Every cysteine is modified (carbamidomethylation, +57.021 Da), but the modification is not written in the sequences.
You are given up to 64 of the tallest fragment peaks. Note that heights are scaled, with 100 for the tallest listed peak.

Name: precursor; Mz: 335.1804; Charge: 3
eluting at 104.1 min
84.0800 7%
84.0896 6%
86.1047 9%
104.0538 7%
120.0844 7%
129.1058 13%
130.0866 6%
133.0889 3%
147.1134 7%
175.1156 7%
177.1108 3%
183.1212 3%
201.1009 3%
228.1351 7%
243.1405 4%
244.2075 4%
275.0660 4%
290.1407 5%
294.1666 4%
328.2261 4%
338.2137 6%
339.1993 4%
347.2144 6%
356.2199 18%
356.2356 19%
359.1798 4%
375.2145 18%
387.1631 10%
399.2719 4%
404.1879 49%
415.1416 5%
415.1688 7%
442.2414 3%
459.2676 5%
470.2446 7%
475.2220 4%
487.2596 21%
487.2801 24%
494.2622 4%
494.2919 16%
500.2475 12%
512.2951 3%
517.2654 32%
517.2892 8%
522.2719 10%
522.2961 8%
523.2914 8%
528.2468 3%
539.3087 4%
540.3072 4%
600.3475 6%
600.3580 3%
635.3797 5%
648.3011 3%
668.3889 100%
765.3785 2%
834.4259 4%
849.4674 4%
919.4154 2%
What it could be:
1. KNIMLNDR (0.90)
Calculated monoisotopic mass: 1002.5280 Da
Precursor mass error: -8.6 ppm
Explained intensity: 33%
Backbone bonds with an ion: 6 of 7
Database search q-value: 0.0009
From protein: DNA ligase (ligA, Q9ZLM1)
Residues: 359-366
Organism: Helicobacter pylori
Measured neutral mass: 1002.519 Da
Matched peaks:
m/z 404.1879: y(3)
m/z 517.2654: y(4)
m/z 487.2596: b(4)
m/z 356.2199: b(3)
m/z 387.1631: y(3)-NH3
m/z 84.0800: Imm-K-NH3
m/z 104.0538: Imm-M
m/z 175.1156: y(1)
m/z 600.3475: b(5)
m/z 338.2137: b(3)-H2O
m/z 290.1407: y(2)
m/z 459.2676: a(4)
m/z 243.1405: b(2)
m/z 339.1993: b(3)-NH3
m/z 328.2261: a(3)
m/z 648.3011: y(5)

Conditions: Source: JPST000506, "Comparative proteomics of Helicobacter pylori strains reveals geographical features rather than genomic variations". Sample conditions: organism: Helicobacter pylori. Digestion enzyme: trypsin.